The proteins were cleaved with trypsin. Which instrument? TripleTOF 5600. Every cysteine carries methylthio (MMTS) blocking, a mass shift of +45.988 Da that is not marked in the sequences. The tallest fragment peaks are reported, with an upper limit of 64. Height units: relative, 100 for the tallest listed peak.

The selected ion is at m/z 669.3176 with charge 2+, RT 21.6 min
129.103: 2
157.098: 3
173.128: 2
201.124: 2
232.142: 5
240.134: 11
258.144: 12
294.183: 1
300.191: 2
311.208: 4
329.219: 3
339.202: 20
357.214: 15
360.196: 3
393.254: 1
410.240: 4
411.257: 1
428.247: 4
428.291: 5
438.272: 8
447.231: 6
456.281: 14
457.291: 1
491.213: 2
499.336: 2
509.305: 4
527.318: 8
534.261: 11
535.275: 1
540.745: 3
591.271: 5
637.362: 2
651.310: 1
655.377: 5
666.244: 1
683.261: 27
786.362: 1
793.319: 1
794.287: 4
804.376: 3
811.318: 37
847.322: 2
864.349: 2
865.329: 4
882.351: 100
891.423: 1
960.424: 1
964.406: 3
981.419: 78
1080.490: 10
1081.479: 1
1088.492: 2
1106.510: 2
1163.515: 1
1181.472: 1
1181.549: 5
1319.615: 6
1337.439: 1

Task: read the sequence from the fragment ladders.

Taking the precursor at m/z 669.3176 with its charge of 2+, we get a neutral mass of 1336.621 Da.

For the y series, read from the C-terminus and start from water plus a proton (19.018):
y2 232.142: +213.124 = a gap that fits G + R, or N + V (order open)
y3 360.196: +128.054 = Q
y4 447.231: +87.035 = S
y5 534.261: +87.030 = S
y6 683.261: +149.000 = C(+45.99)
y7 811.318: +128.057 = Q
y8 882.351: +71.033 = A
y9 981.419: +99.068 = V
y10 1080.490: +99.071 = V
y11 1181.549: +101.059 = T
Delta (MH+ - last y): 156.08 = a gap that fits G + V (order open)

b series, N-terminal end first, starting from the mass of a proton (1.007):
b(n) 157.098: +156.091 = a gap that fits R, or G + V (order open)
b(n) 258.144: +101.046 = T
b(n) 357.214: +99.070 = V
b(n) 456.281: +99.067 = V
b(n) 527.318: +71.037 = A
b(n) 655.377: +128.059 = Q
b(n) 804.376: +148.999 = C(+45.99)
b(n) 891.423: +87.047 = S
b(n) 1106.510: +215.087 = a gap that fits N + T, or Q + S (order open)
b(n) 1163.515: +57.005 = G
The whole peptide (MH+ - H2O) lies 156.10 above the last b ion, matching R

Sequence with mass gaps: [156.091]TVVAQCSSQGR.

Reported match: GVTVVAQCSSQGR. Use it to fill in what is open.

The gap of 156.091 is GV, calculated 156.090.
Calculated mass 1336.623 Da; observed 1336.621 Da.

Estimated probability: 0.99
Annotation: 232.142 [y_2], 360.196 [y_3], 447.231 [y_4], 534.261 [y_5], 683.261 [y_6], 811.318 [y_7], 882.351 [y_8], 981.419 [y_9], 491.213 [y_9 2+], 1080.490 [y_10], 540.745 [y_10 2+], 1181.549 [y_11], 591.271 [y_11 2+], 157.098 [b_2], 258.144 [b_3], 357.214 [b_4], 456.281 [b_5], 527.318 [b_6], 655.377 [b_7], 804.376 [b_8], 891.423 [b_9], 1106.510 [b_11], 1163.515 [b_12], 666.244 [y_6-NH3], 793.319 [y_7-H2O], 794.287 [y_7-NH3], 864.349 [y_8-H2O], 865.329 [y_8-NH3], 964.406 [y_9-NH3], 240.134 [b_3-H2O], 339.202 [b_4-H2O], 438.272 [b_5-H2O], 509.305 [b_6-H2O], 637.362 [b_7-H2O], 786.362 [b_8-H2O], 960.424 [b_10-H2O], 1088.492 [b_11-H2O], 129.103 [a_2], 329.219 [a_4], 428.291 [a_5], 173.128 [int. VT-CO], 201.124 [int. VT], 300.191 [int. VTV], 457.291 [b_5 13C], 1081.479 [y_10 13C]